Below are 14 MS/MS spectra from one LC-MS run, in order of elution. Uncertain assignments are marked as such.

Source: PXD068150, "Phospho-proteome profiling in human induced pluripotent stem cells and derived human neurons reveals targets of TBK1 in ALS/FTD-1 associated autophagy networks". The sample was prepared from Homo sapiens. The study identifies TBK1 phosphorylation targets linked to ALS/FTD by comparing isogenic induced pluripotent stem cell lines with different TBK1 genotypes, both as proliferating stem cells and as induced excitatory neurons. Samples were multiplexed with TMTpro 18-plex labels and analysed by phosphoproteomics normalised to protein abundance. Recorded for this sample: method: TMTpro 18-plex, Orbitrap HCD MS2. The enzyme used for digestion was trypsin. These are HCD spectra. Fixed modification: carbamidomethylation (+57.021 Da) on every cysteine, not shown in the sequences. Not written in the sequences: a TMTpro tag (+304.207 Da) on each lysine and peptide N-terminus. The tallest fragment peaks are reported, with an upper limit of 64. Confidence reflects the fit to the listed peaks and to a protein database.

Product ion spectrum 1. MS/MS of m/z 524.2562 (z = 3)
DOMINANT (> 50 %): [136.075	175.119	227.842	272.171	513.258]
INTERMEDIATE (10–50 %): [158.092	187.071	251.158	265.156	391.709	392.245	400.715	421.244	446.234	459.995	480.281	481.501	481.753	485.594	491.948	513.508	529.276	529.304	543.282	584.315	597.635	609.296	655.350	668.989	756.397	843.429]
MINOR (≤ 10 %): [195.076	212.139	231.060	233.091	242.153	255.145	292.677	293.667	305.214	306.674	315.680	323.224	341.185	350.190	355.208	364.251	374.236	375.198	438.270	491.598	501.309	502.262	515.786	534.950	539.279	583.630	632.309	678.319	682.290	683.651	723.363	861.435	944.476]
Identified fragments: 272.171 [y_2]; 175.119 [y_1]; 392.245 [b_1]; 529.304 [b_2]; 584.315 [y_5-H3PO4]; 655.350 [y_6-H3PO4]; 843.429 [y_8-H3PO4]; 158.092 [y_1-NH3]; 265.156 [b_2 2+]; 400.715 [b_5-H2O 2+]; 756.397 [y_7-H3PO4]; 305.214 [intact tag]; 315.680 [b_3 2+]; 491.598 [precursor-H3PO4 3+]; 255.145 [y_2-NH3]; 350.190 [b_4-H2O 2+]; 364.251 [a_1]; 355.208 [y_3-H3PO4]; 682.290 [y_5]; 306.674 [b_3-H2O 2+]; 501.309 [a_2]; 944.476 [y_9-H3PO4]
Peptide call: SHTSTATQT[+79.9663]PR [firm, 98%]
Mods: phosphorylation on T9
Share of listed intensity explained: 34%
Cleavages seen: 6 of 10
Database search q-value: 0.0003

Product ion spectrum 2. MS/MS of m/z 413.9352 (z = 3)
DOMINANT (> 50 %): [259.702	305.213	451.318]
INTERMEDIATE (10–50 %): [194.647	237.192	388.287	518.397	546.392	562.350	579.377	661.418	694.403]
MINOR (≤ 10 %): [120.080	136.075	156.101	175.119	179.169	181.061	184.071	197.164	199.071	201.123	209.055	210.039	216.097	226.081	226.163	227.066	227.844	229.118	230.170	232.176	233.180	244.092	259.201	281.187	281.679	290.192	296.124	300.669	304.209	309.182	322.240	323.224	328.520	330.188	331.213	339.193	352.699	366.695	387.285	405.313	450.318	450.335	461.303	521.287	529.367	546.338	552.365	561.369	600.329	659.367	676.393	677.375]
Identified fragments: 305.213 [intact tag]; 451.318 [y_1]; 562.350 [y_3-NH3]; 579.377 [y_3]; 661.418 [b_4]; 281.679 [y_3-NH3 2+]; 226.163 [y_1 2+]; 561.369 [y_3-H2O]; 290.192 [y_3 2+]
Peptide call: AALTGAK [tentative, 40%] or none of these [tentative, 60%]

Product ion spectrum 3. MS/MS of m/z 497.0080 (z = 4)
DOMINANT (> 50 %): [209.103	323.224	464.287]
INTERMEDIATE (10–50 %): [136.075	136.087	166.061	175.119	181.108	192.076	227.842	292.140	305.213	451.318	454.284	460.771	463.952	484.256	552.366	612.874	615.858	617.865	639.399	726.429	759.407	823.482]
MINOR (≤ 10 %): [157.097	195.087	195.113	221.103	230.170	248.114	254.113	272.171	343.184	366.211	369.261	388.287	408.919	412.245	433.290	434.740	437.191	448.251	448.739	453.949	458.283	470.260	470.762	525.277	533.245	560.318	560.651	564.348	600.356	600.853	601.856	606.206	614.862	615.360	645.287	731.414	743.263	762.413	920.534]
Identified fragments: 451.318 [y_1]; 460.771 [y_6 2+]; 726.429 [y_4]; 552.366 [y_2]; 484.256 [b_6-H3PO4 2+]; 305.213 [intact tag]; 639.399 [y_3]; 823.482 [y_5]; 412.245 [y_5 2+]; 533.245 [b_6 2+]; 920.534 [y_6]
Peptide call: AHT[+79.9663]FSHPPSSTK [tentative, 55%] or AHTFS[+79.9663]HPPSSTK [tentative, 40%]

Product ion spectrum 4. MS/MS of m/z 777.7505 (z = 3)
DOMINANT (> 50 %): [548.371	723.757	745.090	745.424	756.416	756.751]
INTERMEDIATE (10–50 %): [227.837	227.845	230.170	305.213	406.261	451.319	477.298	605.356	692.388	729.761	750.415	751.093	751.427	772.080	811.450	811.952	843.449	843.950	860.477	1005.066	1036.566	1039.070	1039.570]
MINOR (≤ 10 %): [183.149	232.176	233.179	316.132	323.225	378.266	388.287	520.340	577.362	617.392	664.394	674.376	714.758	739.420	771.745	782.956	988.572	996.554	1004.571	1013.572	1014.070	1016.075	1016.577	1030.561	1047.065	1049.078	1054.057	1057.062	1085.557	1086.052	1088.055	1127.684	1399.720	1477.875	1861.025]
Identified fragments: 756.751 [precursor-CH4SO 3+ isotope]; 745.424 [precursor-H3PO4 3+ isotope]; 548.371 [y_2]; 745.090 [precursor-H3PO4 3+]; 756.416 [precursor-CH4SO 3+]; 692.388 [b_4]; 605.356 [b_3]; 406.261 [b_1]; 477.298 [b_2]; 843.449 [b_6-NH3]; 305.213 [intact tag]; 860.477 [b_6]; 772.080 [precursor-NH3 3+]; 451.319 [y_1]; 664.394 [a_4]; 674.376 [b_4-H2O]; 771.745 [precursor-H2O 3+]; 378.266 [a_1]; 577.362 [a_3]; 617.392 [y_3-H3PO4]; 316.132 [internal PAM[+15.9949]]; 1127.684 [y_8-H3PO4]
Peptide call: TAQSPAM[+15.9949]VGSPIRS[+79.9663]PK [good, 95%]
Mods: oxidation on M7 and phosphorylation on S14
Share of listed intensity explained: 52%
Cleavages seen: 7 of 15
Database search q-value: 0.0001

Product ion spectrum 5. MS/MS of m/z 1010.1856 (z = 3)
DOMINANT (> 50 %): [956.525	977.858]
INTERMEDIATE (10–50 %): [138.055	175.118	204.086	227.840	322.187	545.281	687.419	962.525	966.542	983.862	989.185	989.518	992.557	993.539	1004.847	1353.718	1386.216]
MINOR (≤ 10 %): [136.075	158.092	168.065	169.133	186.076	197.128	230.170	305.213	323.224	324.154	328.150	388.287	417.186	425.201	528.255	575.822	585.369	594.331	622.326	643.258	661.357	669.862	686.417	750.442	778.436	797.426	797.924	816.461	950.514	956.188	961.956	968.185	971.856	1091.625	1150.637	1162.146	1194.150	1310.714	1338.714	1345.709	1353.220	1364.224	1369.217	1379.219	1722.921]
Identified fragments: 545.281 [y_5-H3PO4]; 175.118 [y_1]; 322.187 [y_2]; 1338.714 [b_10]; 1091.625 [y_8-H3PO4]; 643.258 [y_5]; 305.213 [intact tag]; 669.862 [b_10 2+]; 1310.714 [a_10]; 797.924 [b_13 2+ isotope]; 158.092 [y_1-NH3]; 797.426 [b_13 2+]; 575.822 [b_8 2+]; 778.436 [b_4]; 750.442 [a_4]; 1150.637 [b_8]
Peptide call: SRTESITATSPASM[+15.9949]VGGKPGS[+79.9663]FR [good, 90%]
Mods: oxidation on M14 and phosphorylation on S21
Share of listed intensity explained: 18%
Cleavages seen: 7 of 22
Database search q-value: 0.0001

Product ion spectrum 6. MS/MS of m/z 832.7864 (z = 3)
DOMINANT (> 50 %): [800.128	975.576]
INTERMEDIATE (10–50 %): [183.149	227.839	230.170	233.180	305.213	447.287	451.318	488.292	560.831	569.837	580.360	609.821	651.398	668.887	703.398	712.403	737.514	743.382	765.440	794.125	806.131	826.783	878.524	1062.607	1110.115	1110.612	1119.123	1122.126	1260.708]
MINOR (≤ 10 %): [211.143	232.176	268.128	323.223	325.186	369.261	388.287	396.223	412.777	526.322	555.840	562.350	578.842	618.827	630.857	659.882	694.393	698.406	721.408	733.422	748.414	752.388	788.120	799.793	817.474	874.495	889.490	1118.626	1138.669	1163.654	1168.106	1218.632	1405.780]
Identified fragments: 800.128 [precursor-H3PO4 3+]; 975.576 [y_6]; 765.440 [y_4]; 451.318 [y_1]; 580.360 [y_2]; 651.398 [y_3]; 1260.708 [y_9]; 712.403 [b_9-H3PO4 2+]; 569.837 [b_6-H3PO4 2+]; 609.821 [b_6-H2O 2+]; 305.213 [intact tag]; 826.783 [precursor-H2O 3+]; 1062.607 [y_7]; 668.887 [b_8-H3PO4 2+]; 183.149 [internal PL-CO]; 488.292 [y_6 2+]; 878.524 [y_5]; 447.287 [b_3-H3PO4 2+]; 737.514 [b_1]; 752.388 [b_9-H2O 2+]; 874.495 [b_12-H3PO4 2+]; 817.474 [b_11-H3PO4 2+]; 211.143 [internal PL]; 1218.632 [b_6-H2O]; 1138.669 [b_6-H3PO4]; 325.186 [internal PLN]; 526.322 [b_5-H3PO4 2+]; 369.261 [b_1 2+]; 1163.654 [y_8]; 630.857 [y_9 2+]; 412.777 [b_2 2+]; 748.414 [y_4-NH3]; 562.350 [y_2-H2O]; 618.827 [b_6 2+]; 396.223 [internal PLNA]
Peptide call: KSS[+79.9663]TGSPTSPLNAEK [good, 90%] or KS[+79.9663]STGSPTSPLNAEK [speculative, 5%]
Mods: phosphorylation on S3
Share of listed intensity explained: 67%
Cleavages seen: 11 of 14
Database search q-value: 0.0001

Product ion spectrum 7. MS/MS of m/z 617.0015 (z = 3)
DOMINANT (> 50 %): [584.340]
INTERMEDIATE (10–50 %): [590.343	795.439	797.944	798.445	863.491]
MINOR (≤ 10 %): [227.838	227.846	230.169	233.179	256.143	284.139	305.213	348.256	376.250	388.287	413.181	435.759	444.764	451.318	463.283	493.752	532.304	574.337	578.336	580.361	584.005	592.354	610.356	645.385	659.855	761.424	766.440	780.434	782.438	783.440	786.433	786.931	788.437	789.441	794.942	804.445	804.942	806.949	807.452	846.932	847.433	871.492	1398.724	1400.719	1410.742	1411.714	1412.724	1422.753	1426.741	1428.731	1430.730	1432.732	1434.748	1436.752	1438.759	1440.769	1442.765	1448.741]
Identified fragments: 584.340 [precursor-H3PO4 3+]; 863.491 [y_4]; 451.318 [y_1]; 444.764 [b_6-H3PO4 2+]; 532.304 [b_3-H3PO4]; 376.250 [b_1]; 580.361 [y_2]; 305.213 [intact tag]; 610.356 [y_7 2+]; 766.440 [y_3]; 645.385 [b_4-H3PO4]; 413.181 [internal PWE]; 463.283 [b_2]; 493.752 [b_6 2+]; 348.256 [a_1]
Peptide call: ASS[+79.9663]LSRPWEK [good, 95%]
Mods: phosphorylation on S3
Share of listed intensity explained: 41%
Cleavages seen: 7 of 9
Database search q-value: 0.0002

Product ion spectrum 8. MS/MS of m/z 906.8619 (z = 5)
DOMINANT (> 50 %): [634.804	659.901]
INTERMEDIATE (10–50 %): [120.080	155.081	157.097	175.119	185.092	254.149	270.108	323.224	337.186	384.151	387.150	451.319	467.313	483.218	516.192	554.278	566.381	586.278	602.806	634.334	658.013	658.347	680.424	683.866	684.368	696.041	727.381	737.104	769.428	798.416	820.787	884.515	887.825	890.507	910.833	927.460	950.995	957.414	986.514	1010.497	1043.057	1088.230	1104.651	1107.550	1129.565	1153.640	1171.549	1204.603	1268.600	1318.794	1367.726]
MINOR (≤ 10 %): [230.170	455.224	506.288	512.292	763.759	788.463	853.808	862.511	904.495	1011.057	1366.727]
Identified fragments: 634.804 [y_11 2+]; 659.901 [b_7-H3PO4 2+]; 602.806 [y_11-CH4SO 2+]; 1107.550 [y_10-CH4SO]; 1268.600 [y_11]; 769.428 [b_15 3+]; 1204.603 [y_11-CH4SO]; 1171.549 [y_10]; 798.416 [y_7]; 387.150 [internal PSSD]; 927.460 [y_8]; 727.381 [y_6]; 1318.794 [b_7-H3PO4]; 1153.640 [b_15 2+]; 586.278 [y_10 2+]; 175.119 [y_1]; 516.192 [internal PSSDE]; 820.787 [b_17 3+]; 1104.651 [b_15-H3PO4 2+]; 1010.497 [y_9-CH4SO]; 1088.230 [b_25 3+]; 254.149 [internal PGV]; 554.278 [y_10-CH4SO 2+]; 853.808 [b_18 3+]; 506.288 [b_2]; 512.292 [y_4]
Peptide call: NSPVTKT[+79.9663]PPRDLPTIPGVTSPSSDEPPM[+15.9949]EASQSHLR [fair, 70%] or NSPVT[+79.9663]KTPPRDLPTIPGVTSPSSDEPPM[+15.9949]EASQSHLR [speculative, 10%] or NS[+79.9663]PVTKTPPRDLPTIPGVTSPSSDEPPM[+15.9949]EASQSHLR [speculative, 5%]

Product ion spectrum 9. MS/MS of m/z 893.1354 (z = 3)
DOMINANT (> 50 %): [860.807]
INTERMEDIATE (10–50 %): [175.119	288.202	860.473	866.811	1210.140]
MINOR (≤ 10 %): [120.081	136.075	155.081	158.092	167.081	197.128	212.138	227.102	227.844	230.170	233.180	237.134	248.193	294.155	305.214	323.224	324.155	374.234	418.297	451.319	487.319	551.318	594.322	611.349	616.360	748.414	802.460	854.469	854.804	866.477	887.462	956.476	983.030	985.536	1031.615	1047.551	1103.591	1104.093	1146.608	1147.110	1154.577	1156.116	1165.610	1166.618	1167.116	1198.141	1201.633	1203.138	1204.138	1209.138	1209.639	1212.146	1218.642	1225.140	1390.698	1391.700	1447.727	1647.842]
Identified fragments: 860.473 [precursor-H3PO4 3+]; 288.202 [y_2]; 175.119 [y_1]; 611.349 [y_5]; 1154.577 [y_12]; 1147.110 [b_21-H3PO4 2+ isotope]; 1104.093 [y_22 2+ isotope]; 305.214 [intact tag]; 594.322 [y_5-NH3]; 158.092 [y_1-NH3]; 1447.727 [y_15-NH3]; 1146.608 [b_21-H3PO4 2+]; 887.462 [precursor-NH3 3+]; 1103.591 [y_22 2+]; 1391.700 [y_14-NH3 isotope]; 324.155 [internal PPE]; 956.476 [y_10]; 802.460 [b_5-H3PO4]; 616.360 [b_3-H3PO4]; 1647.842 [y_17-NH3]; 1390.698 [y_14-NH3]; 487.319 [b_2-H3PO4]
Peptide call: S[+79.9663]LESVLSLGPRPTGGGSSPPEIR [good, 90%]
Mods: phosphorylation on S1
Share of listed intensity explained: 31%
Cleavages seen: 6 of 22
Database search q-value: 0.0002

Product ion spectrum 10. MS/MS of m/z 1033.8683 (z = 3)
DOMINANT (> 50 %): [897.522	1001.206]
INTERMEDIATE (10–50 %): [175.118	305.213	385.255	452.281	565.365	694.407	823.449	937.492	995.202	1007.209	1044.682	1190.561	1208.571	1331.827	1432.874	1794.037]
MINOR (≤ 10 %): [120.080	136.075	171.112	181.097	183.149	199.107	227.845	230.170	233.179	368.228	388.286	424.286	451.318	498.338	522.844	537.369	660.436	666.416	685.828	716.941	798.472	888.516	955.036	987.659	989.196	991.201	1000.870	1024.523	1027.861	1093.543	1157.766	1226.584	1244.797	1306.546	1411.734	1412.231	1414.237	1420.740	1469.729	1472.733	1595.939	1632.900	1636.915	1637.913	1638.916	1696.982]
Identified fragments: 1001.206 [precursor-H3PO4 3+]; 897.522 [y_14 2+]; 452.281 [b_1]; 385.255 [y_3]; 1794.037 [y_14]; 1044.682 [y_7]; 1208.571 [b_8-H3PO4]; 937.492 [b_5]; 694.407 [b_3]; 1432.874 [y_11]; 823.449 [b_4]; 1331.827 [y_10]; 175.118 [y_1]; 565.365 [b_2]; 305.213 [intact tag]; 1306.546 [b_8]; 1414.237 [b_21-H3PO4 2+]; 1244.797 [y_9]; 136.075 [imm Y]; 1595.939 [y_12]; 424.286 [a_1]; 1027.861 [precursor-H2O 3+]; 120.080 [imm F]; 1157.766 [y_8]; 1093.543 [b_7-H3PO4]; 955.036 [y_15 2+]; 171.112 [internal LG]; 666.416 [y_10 2+]; 498.338 [y_4]; 888.516 [y_14-H2O 2+]; 181.097 [internal PT-H2O]; 798.472 [y_12 2+]; 716.941 [y_11 2+]; 368.228 [y_3-NH3]; 660.436 [internal LGGK]; 987.659 [y_6]; 1696.982 [y_13]; 1024.523 [b_6]; 522.844 [y_7 2+]; 199.107 [internal PT]; 537.369 [a_2]
Peptide call: FLEENSS[+79.9663]DPTYTSSLGGKIPIR [good, 95%] or FLEENS[+79.9663]SDPTYTSSLGGKIPIR [speculative, 5%]
Mods: phosphorylation on S7
Share of listed intensity explained: 75%
Cleavages seen: 19 of 21
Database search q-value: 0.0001

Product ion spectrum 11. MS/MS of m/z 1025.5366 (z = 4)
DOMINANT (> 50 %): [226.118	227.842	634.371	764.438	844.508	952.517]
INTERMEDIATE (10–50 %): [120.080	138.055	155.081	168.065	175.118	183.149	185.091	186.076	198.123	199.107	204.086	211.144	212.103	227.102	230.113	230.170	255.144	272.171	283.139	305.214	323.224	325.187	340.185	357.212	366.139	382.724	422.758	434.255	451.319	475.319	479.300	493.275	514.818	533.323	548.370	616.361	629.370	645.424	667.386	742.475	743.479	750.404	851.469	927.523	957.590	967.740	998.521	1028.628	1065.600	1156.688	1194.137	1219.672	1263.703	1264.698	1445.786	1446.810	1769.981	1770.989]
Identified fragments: 634.371 [b_3]; 844.508 [b_5]; 226.118 [internal PQ]; 764.438 [y_7]; 952.517 [y_9]; 272.171 [y_2]; 957.590 [b_6]; 1028.628 [b_7]; 851.469 [y_8]; 616.361 [b_3-H2O]; 533.323 [b_2]; 1264.698 [y_12 isotope]; 183.149 [internal PI-CO]; 1263.703 [y_12]; 1770.989 [y_17-H3PO4 isotope]; 434.255 [b_1]; 175.118 [y_1]; 211.144 [internal PI]; 283.139 [internal GPQ]; 1065.600 [y_10]; 212.103 [internal PN]; 1156.688 [b_8]; 305.214 [intact tag]; 667.386 [y_6]; 199.107 [internal TP]; 255.144 [y_2-NH3]; 382.724 [y_7 2+]; 185.091 [internal SP]; 493.275 [internal PPNAL]; 155.081 [internal GP]; 1769.981 [y_17-H3PO4]; 325.187 [internal PQV]; 198.123 [internal PQ-CO]; 230.113 [internal QT]
Peptide call: EVTPILAQTQSSGPQTSTTPQVLS[+79.9663]PTITSPPNALPR [fair, 80%] or none of these [speculative, 20%]

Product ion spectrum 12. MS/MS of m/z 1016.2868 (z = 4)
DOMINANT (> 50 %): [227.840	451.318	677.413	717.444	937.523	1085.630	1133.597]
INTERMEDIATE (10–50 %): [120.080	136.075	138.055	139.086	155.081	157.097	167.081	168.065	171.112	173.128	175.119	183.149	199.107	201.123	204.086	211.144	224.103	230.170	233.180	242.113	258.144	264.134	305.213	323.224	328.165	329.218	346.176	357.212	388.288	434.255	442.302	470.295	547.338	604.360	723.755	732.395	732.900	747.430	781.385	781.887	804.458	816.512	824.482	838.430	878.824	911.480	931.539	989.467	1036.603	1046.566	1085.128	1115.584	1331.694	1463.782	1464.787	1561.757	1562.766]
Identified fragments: 677.413 [y_3]; 1085.630 [y_14 2+ isotope]; 451.318 [y_1]; 717.444 [b_4]; 1133.597 [b_8]; 1085.128 [y_14 2+]; 604.360 [b_3]; 1046.566 [b_7]; 1331.694 [b_10]; 723.755 [y_14 3+]; 816.512 [b_5]; 434.255 [b_1]; 242.113 [internal PGS]; 305.213 [intact tag]; 120.080 [imm F]; 824.482 [y_4]; 224.103 [internal PGS-H2O]; 547.338 [b_2]; 1036.603 [y_13 2+]; 931.539 [b_6]; 1115.584 [b_8-H2O]
Peptide call: ELGLVDDSPTPGS[+79.9663]PGSPPSGFLLNSKFPEK [tentative, 50%] or ELGLVDDSPTPGSPGS[+79.9663]PPSGFLLNSKFPEK [speculative, 35%] or none of these [speculative, 15%]

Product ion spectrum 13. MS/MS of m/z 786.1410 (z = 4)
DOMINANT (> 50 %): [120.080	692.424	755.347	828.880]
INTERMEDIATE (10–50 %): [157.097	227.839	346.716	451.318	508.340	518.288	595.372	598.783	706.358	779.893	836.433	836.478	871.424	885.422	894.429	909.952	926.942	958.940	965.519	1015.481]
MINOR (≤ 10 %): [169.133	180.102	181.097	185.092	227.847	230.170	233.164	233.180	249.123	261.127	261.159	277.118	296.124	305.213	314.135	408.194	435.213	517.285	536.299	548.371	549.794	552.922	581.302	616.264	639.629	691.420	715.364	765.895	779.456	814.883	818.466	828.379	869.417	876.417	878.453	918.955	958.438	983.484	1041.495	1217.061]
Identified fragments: 692.424 [y_4]; 755.347 [b_11 2+]; 120.080 [imm F]; 828.880 [b_12 2+]; 518.288 [b_3-H3PO4]; 885.422 [b_13 2+]; 346.716 [y_4 2+]; 595.372 [y_3]; 958.940 [b_14 2+]; 706.358 [b_11-H3PO4 2+]; 508.340 [y_2]; 836.478 [y_6]; 451.318 [y_1]; 598.783 [b_8 2+]; 909.952 [b_14-H3PO4 2+]; 779.893 [b_12-H3PO4 2+]; 965.519 [y_7]; 1015.481 [b_15 2+]; 836.433 [b_13-H3PO4 2+]; 157.097 [internal SP-CO]; 779.456 [y_5]; 305.213 [intact tag]; 277.118 [internal FE]; 616.264 [b_3]; 818.466 [y_6-H2O]; 185.092 [internal SP]; 261.159 [internal FL]; 876.417 [b_13-H2O 2+]; 408.194 [internal FLM[+15.9949]]; 233.164 [internal FL-CO]; 549.794 [b_8-H3PO4 2+]; 435.213 [b_5 2+]; 869.417 [b_5]; 581.302 [internal PRPTE]; 314.135 [internal PTD]; 261.127 [internal LM[+15.9949]]; 296.124 [internal PTD-H2O]; 249.123 [internal FE-CO]
Peptide call: SGS[+79.9663]PRPTEPTDFLM[+15.9949]LFEGSPSGK [good, 85%] or S[+79.9663]GSPRPTEPTDFLM[+15.9949]LFEGSPSGK [speculative, 10%]
Mods: phosphorylation on S3 and oxidation on M14
Share of listed intensity explained: 82%
Cleavages seen: 15 of 22
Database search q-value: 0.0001

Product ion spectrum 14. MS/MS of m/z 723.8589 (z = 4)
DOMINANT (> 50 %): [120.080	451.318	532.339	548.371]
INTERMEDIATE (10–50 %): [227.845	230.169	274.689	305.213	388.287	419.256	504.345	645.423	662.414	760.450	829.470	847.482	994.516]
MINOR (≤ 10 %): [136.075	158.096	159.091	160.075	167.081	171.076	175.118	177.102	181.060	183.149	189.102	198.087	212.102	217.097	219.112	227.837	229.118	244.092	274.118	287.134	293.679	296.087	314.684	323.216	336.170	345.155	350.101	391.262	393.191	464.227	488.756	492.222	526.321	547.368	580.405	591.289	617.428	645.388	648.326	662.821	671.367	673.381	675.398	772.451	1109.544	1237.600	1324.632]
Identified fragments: 548.371 [y_2]; 120.080 [imm F]; 532.339 [b_2]; 451.318 [y_1]; 760.450 [b_4]; 645.423 [b_3]; 662.414 [y_3]; 274.689 [y_2 2+]; 419.256 [b_1]; 847.482 [b_5]; 305.213 [intact tag]; 504.345 [a_2]; 829.470 [b_5-H2O]; 994.516 [b_6]; 350.101 [internal DSM[+15.9949]]; 244.092 [internal DQ]; 1109.544 [b_7]; 1237.600 [b_8]; 645.388 [y_3-NH3]; 219.112 [internal AF]; 617.428 [a_3]; 1324.632 [b_9]; 391.262 [a_1]; 229.118 [internal ID]; 212.102 [internal NP]; 287.134 [internal QSA]
Peptide call: NLIDSM[+15.9949]DQSAFAGFS[+79.9663]FVNPK [firm, 98%]
Mods: oxidation on M6 and phosphorylation on S15
Share of listed intensity explained: 72%
Cleavages seen: 12 of 19
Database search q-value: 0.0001